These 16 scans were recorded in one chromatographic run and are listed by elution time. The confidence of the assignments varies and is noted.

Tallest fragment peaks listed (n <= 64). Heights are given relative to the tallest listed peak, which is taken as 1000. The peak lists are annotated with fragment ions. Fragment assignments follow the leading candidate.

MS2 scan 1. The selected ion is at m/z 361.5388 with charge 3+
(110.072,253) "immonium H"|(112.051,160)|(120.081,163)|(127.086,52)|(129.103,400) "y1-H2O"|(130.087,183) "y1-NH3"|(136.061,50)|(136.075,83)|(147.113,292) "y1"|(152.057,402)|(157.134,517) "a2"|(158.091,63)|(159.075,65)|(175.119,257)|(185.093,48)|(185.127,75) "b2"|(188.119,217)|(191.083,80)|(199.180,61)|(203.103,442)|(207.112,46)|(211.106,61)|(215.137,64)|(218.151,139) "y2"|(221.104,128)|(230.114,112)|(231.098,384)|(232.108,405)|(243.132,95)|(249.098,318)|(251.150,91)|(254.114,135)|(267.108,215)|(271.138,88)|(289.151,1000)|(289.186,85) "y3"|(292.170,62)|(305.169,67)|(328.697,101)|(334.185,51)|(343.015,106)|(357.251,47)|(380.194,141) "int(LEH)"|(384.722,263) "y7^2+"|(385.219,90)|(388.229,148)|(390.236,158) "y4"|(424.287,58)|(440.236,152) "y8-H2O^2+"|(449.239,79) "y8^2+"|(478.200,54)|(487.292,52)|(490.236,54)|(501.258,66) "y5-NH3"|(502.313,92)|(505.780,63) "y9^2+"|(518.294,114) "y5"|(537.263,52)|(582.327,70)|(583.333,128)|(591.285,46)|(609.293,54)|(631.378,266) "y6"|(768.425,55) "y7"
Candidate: ALEHLQTAAK via the M+1 peak
Match confidence: secure, 99%
Formula: C47H80N14O15

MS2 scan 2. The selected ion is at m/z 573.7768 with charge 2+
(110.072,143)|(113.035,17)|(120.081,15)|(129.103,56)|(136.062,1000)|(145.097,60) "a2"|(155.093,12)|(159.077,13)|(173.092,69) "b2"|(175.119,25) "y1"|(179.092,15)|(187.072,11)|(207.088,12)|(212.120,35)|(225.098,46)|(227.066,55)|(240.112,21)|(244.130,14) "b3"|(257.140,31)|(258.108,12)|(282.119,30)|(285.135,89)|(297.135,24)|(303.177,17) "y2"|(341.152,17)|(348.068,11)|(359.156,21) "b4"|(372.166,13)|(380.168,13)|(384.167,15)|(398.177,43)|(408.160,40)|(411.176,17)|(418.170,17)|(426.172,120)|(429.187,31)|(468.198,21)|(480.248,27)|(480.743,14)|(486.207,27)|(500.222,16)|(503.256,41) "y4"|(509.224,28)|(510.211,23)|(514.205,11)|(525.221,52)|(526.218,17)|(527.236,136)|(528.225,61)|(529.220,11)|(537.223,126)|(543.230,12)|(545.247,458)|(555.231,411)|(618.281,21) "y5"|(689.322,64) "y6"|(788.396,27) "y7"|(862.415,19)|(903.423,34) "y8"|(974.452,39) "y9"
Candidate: TAADVADAEQR
Match confidence: probable, 90%
Formula: C45H75N15O20; Peptide ends: one end was not made by the enzyme

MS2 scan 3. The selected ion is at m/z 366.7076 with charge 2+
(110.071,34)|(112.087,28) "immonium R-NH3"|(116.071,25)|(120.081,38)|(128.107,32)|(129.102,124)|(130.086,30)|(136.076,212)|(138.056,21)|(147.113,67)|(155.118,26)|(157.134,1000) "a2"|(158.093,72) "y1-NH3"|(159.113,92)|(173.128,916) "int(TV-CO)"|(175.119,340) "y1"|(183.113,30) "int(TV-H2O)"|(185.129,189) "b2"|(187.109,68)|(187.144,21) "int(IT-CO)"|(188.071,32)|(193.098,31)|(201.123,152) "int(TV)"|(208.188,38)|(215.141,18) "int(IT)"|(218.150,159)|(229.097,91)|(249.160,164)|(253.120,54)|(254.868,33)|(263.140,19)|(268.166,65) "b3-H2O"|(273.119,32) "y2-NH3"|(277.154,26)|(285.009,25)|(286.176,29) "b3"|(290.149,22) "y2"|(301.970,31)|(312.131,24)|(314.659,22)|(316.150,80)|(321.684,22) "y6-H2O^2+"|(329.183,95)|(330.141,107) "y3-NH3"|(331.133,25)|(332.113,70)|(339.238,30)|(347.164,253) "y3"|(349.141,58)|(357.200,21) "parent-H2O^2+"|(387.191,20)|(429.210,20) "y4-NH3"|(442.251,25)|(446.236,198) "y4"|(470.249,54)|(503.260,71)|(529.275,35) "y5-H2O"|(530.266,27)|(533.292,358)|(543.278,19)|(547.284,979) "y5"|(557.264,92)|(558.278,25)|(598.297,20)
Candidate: AITVGDR via the M+1 peak
Match confidence: secure, 99%
Formula: C30H54N10O11

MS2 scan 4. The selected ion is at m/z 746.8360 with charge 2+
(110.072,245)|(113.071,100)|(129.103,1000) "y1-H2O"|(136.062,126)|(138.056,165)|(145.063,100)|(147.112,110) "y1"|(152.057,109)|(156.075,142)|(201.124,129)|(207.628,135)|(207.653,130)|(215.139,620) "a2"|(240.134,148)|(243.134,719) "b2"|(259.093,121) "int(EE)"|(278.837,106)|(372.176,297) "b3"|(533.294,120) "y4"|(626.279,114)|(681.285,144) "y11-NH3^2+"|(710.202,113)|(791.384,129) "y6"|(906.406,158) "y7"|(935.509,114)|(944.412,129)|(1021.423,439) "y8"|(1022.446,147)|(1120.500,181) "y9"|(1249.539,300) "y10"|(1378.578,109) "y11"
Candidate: IEEVDDEEEEKK via the M+1 peak
Match confidence: probable, 90%
Formula: C61H98N14O29

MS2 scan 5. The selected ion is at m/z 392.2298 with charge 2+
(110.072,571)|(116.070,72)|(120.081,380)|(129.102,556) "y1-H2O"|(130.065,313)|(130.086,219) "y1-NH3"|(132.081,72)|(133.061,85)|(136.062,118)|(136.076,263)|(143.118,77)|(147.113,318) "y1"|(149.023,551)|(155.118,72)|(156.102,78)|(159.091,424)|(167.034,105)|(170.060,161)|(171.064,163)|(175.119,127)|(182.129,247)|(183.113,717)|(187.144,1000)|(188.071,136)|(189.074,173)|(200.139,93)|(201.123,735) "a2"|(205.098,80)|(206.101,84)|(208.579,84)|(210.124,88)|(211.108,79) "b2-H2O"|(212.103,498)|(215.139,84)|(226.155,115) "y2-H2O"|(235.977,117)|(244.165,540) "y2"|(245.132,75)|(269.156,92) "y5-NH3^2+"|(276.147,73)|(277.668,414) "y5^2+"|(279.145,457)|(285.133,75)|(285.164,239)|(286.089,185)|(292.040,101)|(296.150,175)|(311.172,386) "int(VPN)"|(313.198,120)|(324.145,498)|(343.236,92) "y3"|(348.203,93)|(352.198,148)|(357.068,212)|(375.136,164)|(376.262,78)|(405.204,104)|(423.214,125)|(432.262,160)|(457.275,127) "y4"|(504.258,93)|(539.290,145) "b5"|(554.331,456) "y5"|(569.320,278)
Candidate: EVPNVPK via the M+1 peak
Match confidence: probable, 90%
Formula: C35H59N9O11

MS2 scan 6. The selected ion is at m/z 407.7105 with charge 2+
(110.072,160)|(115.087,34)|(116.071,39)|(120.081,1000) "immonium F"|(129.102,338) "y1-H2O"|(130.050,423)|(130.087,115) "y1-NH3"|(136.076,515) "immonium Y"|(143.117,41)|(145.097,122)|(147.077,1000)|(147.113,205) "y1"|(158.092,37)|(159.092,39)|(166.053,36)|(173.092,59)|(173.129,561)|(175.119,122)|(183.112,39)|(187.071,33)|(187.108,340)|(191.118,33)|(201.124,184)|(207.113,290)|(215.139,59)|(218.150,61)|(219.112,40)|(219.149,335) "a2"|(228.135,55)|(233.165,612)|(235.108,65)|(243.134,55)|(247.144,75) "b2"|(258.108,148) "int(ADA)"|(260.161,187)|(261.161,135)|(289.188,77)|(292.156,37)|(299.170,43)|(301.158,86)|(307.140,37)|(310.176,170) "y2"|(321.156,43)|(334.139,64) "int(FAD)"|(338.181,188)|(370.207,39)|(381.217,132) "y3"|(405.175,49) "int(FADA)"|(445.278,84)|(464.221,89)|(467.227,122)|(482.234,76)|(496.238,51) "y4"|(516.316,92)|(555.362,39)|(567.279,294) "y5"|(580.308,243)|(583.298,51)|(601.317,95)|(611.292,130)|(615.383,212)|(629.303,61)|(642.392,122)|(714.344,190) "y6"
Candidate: VFADAYK via the M+1 peak
Match confidence: probable, 95%
Formula: C39H56N8O11; Protein's organism: Verticillium dahliae

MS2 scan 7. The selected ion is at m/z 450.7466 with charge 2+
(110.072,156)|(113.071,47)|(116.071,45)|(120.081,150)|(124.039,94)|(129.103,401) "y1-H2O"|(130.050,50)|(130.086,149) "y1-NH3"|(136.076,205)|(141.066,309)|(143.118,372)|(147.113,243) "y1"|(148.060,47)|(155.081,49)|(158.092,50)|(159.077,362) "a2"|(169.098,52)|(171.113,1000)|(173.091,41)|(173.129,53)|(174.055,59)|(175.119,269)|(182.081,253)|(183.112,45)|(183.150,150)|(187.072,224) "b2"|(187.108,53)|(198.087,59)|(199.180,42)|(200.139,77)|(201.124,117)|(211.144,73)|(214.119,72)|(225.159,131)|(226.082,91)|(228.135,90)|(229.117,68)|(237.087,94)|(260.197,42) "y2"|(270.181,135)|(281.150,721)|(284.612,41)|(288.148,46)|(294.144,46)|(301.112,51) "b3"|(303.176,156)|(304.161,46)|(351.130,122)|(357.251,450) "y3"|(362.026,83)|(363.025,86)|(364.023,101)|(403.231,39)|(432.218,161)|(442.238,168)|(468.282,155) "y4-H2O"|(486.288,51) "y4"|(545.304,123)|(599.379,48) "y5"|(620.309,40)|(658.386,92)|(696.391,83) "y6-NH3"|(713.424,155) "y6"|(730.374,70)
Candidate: GENLEPIK via the M+1 peak
Match confidence: secure, 99%
Formula: C39H66N10O14; Protein's organism: Verticillium dahliae

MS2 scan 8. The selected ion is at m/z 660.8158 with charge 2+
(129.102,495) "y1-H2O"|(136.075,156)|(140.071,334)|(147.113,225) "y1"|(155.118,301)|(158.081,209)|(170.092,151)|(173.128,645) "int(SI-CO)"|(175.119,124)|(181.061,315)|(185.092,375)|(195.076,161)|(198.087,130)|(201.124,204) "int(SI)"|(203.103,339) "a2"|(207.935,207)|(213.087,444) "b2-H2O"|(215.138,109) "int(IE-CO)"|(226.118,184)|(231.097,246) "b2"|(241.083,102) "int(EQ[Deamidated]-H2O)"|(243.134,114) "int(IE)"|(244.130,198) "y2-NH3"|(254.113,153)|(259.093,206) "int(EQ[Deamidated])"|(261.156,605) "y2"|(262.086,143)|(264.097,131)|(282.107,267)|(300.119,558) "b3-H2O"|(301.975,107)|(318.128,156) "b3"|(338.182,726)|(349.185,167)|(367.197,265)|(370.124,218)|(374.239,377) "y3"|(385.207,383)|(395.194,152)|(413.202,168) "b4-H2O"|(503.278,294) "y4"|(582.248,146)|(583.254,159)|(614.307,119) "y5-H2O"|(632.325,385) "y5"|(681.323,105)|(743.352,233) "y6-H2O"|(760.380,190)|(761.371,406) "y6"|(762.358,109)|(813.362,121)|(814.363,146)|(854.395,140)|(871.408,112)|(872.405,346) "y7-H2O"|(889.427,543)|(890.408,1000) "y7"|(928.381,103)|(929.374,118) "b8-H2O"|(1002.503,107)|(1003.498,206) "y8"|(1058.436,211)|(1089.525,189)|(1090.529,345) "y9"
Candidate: ETSIEQ[Deamidated]EELNK
Match confidence: favoured, 65%
Not ruled out: ETSIEQEELNK via the M+1 peak - outside chance, 30%
The 1 Da shift has two readings: isotope or deamidation.

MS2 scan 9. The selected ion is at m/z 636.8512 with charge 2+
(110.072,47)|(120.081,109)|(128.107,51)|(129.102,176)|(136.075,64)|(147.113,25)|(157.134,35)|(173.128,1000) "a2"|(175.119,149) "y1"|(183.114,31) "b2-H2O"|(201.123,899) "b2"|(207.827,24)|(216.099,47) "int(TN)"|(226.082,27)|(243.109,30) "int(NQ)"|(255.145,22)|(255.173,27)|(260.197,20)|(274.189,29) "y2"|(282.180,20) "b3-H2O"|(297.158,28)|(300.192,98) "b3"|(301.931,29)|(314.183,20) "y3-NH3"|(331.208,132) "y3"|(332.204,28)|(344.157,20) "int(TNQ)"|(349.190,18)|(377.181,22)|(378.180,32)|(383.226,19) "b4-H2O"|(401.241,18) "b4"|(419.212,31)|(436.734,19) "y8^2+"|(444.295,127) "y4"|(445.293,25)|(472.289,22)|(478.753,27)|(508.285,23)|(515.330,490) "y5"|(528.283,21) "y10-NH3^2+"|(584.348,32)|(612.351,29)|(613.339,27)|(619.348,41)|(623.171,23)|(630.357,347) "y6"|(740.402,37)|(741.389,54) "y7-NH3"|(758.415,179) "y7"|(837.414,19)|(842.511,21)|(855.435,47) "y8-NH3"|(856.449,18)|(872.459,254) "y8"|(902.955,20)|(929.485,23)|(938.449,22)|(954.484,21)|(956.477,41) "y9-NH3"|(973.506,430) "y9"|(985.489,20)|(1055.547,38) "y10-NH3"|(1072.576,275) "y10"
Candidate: TVVTNQN[Deamidated]ALGVR
Match confidence: secure, 99%
Formula: C53H93N17O19

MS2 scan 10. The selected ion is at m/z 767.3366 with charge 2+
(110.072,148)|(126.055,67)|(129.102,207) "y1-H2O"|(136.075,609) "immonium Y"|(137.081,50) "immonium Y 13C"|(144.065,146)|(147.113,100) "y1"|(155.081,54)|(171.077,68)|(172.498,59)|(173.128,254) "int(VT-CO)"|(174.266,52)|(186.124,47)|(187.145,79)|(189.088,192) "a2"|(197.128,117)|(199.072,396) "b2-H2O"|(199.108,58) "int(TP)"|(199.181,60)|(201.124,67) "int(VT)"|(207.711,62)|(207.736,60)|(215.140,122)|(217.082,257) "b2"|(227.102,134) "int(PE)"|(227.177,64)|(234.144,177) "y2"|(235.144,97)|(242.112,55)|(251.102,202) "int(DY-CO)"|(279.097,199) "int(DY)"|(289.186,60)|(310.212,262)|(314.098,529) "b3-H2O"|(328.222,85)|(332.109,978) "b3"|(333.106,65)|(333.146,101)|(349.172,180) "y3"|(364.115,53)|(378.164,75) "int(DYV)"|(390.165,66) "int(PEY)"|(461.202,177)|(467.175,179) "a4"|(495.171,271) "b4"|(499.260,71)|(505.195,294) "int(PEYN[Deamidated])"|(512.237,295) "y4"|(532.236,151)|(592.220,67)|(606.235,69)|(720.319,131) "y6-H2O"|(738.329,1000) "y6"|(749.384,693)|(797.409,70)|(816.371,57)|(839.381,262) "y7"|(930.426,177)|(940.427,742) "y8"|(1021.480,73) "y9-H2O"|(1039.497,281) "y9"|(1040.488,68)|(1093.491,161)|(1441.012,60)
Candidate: DTDYVTTPEYN[Deamidated]SK
Match confidence: secure, 99%
Formula: C66H96N14O28

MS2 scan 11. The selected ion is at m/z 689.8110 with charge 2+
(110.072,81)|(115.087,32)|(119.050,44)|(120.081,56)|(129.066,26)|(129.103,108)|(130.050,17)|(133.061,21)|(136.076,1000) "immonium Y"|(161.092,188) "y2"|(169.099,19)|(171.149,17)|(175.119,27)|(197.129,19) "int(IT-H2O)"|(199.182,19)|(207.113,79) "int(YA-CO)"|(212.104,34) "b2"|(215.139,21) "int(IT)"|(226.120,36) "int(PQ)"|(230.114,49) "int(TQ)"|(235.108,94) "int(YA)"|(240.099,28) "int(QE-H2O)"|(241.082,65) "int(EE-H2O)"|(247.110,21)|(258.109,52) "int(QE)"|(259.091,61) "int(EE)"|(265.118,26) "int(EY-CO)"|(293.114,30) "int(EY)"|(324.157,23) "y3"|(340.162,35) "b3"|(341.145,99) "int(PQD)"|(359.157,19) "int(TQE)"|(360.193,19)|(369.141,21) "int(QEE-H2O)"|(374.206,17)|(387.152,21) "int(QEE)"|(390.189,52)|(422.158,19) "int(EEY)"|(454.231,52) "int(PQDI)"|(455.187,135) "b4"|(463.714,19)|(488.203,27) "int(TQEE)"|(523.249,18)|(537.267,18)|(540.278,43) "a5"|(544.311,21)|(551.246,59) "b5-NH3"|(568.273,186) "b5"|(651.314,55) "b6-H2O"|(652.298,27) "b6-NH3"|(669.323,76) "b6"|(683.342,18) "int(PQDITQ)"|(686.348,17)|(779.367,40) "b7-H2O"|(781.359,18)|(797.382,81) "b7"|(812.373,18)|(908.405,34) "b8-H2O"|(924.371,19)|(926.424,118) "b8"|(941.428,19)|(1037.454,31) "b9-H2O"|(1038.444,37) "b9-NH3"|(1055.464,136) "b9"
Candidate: NPQDITQEEYAA
Match confidence: secure, 99%
Formula: C58H87N15O24; Protein's organism: Verticillium dahliae; Peptide ends: one end was not made by the enzyme

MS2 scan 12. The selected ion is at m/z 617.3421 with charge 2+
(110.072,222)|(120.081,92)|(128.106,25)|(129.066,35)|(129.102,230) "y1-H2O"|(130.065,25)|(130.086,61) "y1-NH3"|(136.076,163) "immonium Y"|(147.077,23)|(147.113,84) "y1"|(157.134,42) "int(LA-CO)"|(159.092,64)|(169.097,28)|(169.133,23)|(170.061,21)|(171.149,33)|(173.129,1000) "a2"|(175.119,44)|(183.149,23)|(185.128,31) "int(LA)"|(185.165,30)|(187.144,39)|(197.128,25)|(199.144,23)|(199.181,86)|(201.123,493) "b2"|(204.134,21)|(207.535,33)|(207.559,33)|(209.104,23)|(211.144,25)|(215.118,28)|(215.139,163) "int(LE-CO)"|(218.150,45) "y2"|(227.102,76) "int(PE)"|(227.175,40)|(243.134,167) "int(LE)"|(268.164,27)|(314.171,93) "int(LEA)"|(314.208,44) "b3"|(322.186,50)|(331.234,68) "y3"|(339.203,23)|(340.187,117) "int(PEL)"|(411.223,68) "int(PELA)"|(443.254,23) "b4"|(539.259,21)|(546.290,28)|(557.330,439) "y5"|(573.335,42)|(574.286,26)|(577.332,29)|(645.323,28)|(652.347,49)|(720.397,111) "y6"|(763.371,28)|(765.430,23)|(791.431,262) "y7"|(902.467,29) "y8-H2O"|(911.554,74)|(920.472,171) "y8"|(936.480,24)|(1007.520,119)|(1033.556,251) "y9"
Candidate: TVLEAYPELAK
Match confidence: secure, 99%
Formula: C57H92N12O18; Peptide ends: one end was not made by the enzyme

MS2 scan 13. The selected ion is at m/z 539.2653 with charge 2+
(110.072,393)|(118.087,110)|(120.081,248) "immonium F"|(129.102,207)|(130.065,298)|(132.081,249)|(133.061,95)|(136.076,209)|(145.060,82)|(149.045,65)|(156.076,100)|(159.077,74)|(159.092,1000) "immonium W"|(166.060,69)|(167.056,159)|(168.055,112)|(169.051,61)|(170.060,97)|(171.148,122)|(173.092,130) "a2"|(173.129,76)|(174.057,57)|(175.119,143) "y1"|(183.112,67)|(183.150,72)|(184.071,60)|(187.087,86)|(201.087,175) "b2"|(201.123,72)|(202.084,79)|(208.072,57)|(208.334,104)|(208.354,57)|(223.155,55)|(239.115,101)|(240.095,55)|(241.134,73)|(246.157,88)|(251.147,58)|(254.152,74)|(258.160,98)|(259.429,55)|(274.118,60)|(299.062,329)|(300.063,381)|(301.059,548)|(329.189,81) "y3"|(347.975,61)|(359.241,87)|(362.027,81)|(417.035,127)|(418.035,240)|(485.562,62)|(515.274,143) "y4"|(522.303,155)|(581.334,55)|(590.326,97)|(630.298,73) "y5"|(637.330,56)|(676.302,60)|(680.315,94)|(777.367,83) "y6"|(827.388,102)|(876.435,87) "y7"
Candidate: AEVFDWPGR via the M+1 peak
Match confidence: probable, 90%
Formula: C50H69N13O14

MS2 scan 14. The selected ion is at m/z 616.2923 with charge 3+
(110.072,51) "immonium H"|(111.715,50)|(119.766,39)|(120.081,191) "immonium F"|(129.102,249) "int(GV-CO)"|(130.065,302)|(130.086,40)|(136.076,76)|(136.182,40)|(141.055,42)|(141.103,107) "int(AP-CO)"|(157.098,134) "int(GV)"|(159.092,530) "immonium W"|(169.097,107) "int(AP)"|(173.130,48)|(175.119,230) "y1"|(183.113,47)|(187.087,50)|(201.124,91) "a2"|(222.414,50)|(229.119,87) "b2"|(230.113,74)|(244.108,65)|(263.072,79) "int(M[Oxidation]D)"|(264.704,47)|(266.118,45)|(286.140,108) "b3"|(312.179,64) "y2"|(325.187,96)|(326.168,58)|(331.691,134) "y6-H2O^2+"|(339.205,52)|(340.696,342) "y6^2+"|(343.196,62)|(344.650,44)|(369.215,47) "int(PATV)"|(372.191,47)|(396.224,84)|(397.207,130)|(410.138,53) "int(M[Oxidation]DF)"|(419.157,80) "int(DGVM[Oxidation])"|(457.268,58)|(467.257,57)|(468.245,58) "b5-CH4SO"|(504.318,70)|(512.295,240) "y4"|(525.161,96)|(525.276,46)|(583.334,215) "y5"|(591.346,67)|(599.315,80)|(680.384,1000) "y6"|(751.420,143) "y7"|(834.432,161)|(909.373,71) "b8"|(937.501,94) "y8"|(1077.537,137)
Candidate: IDGVM[Oxidation]DFDWAPATVHR via the M+1 peak
Match confidence: secure, 98%
Formula: C82H120N22O25S; Protein's organism: Verticillium dahliae

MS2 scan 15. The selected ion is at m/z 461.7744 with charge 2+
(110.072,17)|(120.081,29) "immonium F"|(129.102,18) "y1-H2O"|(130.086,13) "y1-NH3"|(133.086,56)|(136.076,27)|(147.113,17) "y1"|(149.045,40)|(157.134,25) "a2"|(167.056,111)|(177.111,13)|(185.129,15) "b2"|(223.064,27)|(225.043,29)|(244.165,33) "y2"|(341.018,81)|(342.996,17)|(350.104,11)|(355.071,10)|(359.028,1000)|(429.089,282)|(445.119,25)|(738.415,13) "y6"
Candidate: IAFLSFPK
Match confidence: uncertain, 55%

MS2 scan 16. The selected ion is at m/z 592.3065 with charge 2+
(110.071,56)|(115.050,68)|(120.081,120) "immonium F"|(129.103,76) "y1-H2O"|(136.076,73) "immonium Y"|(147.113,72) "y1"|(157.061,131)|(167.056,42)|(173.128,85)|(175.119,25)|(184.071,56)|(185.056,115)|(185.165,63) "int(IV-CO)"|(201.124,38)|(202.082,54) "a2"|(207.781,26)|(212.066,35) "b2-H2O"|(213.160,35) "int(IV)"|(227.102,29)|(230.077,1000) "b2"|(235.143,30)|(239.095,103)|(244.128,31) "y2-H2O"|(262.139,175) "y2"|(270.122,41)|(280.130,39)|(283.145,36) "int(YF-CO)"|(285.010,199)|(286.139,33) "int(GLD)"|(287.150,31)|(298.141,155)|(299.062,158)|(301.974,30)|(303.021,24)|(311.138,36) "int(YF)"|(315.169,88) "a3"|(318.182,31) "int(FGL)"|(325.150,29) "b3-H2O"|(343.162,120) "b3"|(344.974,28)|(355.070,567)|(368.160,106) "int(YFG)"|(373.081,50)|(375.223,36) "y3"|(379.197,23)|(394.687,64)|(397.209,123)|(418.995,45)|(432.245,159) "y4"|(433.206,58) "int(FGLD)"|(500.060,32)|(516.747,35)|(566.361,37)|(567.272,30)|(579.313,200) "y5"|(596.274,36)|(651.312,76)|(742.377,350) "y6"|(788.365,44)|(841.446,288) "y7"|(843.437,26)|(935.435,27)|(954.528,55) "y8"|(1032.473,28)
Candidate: NN[Deamidated]IVYFGLDK
Match confidence: favoured, 70%
Not ruled out: N[Deamidated]NIVYFGLDK - outside chance, 30%
Positional isomers that this scan does not fully resolve.

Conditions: Protein cleavage by trypsin. Precursors were fragmented using HCD; instrument: Q Exactive.